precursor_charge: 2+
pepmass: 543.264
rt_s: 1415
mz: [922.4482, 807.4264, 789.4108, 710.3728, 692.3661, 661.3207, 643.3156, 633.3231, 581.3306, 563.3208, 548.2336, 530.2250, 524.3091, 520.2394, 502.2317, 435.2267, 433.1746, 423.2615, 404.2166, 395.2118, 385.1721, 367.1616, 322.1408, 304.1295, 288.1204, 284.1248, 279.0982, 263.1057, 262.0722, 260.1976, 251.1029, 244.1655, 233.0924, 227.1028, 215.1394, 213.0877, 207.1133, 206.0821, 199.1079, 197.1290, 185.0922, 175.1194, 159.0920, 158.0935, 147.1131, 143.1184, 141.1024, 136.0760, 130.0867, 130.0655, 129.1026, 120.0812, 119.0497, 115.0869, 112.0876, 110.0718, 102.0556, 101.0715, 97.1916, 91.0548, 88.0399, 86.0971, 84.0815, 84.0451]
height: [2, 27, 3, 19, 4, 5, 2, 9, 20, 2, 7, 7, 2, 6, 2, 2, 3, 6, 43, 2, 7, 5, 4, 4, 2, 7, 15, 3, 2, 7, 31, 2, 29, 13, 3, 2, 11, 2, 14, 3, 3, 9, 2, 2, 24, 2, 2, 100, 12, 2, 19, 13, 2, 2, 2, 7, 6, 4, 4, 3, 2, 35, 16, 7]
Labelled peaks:
84.0451	Imm-E-H2O
84.0815	Imm-K-NH3
86.0971	Imm-L/I
88.0399	Imm-D
102.0556	Imm-E
129.1026	y1-H2O
130.0867	y1-NH3
136.0760	Imm-Y
147.1131	y1
185.0922	int(DP-CO)
199.1079	int(PE-CO)
213.0877	int(DP)
227.1028	int(PE)
251.1029	a2
260.1976	y2
279.0982	b2
284.1248	int(PEG)
288.1204	int(EGT)
304.1295	int(GTY-H2O)
322.1408	int(GTY)
385.1721	int(PEGT)
395.2118	y7-H2O 2+
404.2166	y7 2+
423.2615	y3
435.2267	int(GTYL)
524.3091	y4
548.2336	int(PEGTY)
563.3208	y5-H2O
581.3306	y5
661.3207	int(PEGTYL)
692.3661	y6-H2O
710.3728	y6
789.4108	y7-H2O
807.4264	y7
922.4482	y8
Candidates:
* YDPEGTYLK (confident, 99%)
Modifications: none
Chemical formula: C50H72N10O17
Monoisotopic mass: 1084.5077 Da
Backbone bonds with an ion: 8 of 8
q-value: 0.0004
Stretches of unproven order: none

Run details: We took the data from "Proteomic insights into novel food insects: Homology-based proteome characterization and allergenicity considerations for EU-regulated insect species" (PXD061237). Experimental condition: material: dried whole insect powder. Digestion: trypsin. Spectra from Q Exactive HF.